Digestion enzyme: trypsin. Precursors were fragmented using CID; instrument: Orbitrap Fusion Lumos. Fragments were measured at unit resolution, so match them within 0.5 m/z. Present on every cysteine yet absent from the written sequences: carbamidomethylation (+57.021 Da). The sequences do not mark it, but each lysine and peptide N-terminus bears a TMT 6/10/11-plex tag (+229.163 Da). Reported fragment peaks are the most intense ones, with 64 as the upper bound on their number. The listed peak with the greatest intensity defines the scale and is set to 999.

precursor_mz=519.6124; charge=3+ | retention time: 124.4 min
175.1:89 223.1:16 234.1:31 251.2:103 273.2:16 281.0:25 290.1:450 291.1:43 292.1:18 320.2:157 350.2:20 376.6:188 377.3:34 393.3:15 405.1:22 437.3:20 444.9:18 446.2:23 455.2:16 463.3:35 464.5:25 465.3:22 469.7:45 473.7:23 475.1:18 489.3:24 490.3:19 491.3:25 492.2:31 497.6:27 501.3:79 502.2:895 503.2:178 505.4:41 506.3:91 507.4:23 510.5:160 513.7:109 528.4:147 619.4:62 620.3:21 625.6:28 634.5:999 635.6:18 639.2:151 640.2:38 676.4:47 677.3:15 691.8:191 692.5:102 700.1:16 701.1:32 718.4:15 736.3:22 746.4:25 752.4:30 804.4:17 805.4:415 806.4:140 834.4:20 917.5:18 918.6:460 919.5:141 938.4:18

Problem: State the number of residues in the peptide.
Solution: 11 amino acid residues.

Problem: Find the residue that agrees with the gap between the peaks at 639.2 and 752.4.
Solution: For a gap of 113.2, the match is leucine or isoleucine (L/I), with residue mass 113.1.

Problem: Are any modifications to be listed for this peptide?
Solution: No reportable modification.

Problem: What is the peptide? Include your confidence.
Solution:
1) YIIGELHPDDR (near certain, 99%)

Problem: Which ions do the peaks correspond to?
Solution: 175.1 = y(1); 290.1 = y(2); 320.2 = y(5)++; 376.6 = y(6)++; 393.3 = b(1); 405.1 = y(3); 469.7 = y(8)++; 502.2 = y(4); 503.2 = y(4) M+1; 506.3 = b(2); 507.4 = b(2) M+1; 513.7 = p-H2O+++; 528.4 = b(7)++; 619.4 = b(3); 620.3 = b(3) M+1; 634.5 = b(9)++; 639.2 = y(5); 640.2 = y(5) M+1; 676.4 = b(4); 677.3 = b(4) M+1; 691.8 = b(10)++; 752.4 = y(6); 805.4 = b(5); 806.4 = b(5) M+1; 918.6 = b(6); 919.5 = b(6) M+1